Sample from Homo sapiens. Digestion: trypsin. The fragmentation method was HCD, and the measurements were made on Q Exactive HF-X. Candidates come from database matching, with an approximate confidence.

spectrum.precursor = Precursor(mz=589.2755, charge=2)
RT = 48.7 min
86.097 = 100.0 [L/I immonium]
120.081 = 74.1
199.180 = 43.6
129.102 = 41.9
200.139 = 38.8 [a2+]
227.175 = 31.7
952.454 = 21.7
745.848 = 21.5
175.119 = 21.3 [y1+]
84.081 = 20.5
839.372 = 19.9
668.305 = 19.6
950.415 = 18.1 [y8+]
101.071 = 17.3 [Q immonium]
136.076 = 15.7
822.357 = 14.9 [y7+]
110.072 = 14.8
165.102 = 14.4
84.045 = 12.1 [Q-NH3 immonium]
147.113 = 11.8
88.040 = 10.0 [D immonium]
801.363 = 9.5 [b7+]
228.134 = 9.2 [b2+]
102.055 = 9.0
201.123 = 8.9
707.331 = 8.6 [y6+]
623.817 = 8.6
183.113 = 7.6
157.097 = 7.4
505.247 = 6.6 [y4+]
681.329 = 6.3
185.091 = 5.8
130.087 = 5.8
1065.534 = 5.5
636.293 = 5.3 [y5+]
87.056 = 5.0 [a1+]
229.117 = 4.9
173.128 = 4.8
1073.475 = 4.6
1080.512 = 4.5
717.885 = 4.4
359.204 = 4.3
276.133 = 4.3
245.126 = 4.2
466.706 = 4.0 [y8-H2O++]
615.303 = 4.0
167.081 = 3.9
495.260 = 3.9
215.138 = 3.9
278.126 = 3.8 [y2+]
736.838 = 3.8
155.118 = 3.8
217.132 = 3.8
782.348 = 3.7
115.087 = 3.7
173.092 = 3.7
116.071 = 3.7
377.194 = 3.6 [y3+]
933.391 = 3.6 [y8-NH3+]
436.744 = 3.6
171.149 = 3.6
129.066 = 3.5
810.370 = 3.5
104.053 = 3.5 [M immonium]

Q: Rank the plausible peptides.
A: NLQDAMQVCR
Confidence: very high, 99%
Runners-up: none close
Probable co-eluting peptide: ILIGNPGCTYK/2 at m/z 589.81, with 147.113 -> y1+, 227.175 -> b2+, 668.305 -> y6+, 782.348 -> y7+, 839.372 -> y8+, 952.454 -> y9+, 1065.534 -> y10+